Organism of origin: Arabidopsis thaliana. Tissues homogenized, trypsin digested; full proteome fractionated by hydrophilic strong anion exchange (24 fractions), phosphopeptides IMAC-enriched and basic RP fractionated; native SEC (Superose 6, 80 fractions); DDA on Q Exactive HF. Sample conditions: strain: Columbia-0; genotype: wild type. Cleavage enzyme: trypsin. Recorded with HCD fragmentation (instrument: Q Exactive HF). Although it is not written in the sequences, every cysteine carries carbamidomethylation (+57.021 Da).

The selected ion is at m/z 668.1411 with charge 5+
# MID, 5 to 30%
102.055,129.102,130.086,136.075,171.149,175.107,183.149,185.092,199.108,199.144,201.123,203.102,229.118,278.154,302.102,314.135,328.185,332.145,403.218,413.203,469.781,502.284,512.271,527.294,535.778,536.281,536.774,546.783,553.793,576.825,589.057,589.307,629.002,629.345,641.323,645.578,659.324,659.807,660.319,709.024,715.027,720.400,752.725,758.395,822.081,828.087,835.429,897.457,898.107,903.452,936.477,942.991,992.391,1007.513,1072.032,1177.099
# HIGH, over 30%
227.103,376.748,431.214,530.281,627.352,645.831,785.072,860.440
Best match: TTEVVVEPEPIEESKDDSVTVDADKPVRPR [99%]
PTMs: none
Molecular formula: C142H234N38O54
Calculated mass: 3335.6733 Da
Error: -1.2 ppm
Intensity explained: 72%
Neutral mass: 3335.669 Da
Identified fragments: [(102.06, "imm. E"), (171.15, "internal VV-CO"), (175.11, "a2"), (185.09, "b2-H2O"), (199.11, "internal EP-CO"), (199.14, "internal VV"), (201.12, "internal VT"), (203.10, "b2"), (227.10, "internal EP"), (229.12, "internal EV"), (314.14, "b3-H2O"), (328.19, "internal EVV"), (332.15, "b3"), (376.75, "y6 2+"), (403.22, "a4"), (413.20, "b4-H2O"), (431.21, "b4"), (469.78, "y8 2+"), (502.28, "a5"), (512.27, "b5-H2O"), (527.29, "y9 2+"), (530.28, "b5"), (576.83, "y10 2+"), (627.35, "y11 2+"), (629.00, "y17 3+"), (629.35, "b6"), (715.03, "y19 3+"), (720.40, "y13 2+"), (752.73, "y20 3+"), (758.40, "b7"), (785.07, "y21 3+"), (828.09, "y22 3+"), (835.43, "y15 2+"), (860.44, "y23 3+"), (903.45, "y24 3+"), (936.48, "y25 3+"), (942.99, "y17 2+"), (1007.51, "y18 2+"), (1072.03, "y19 2+"), (1177.10, "y21 2+")]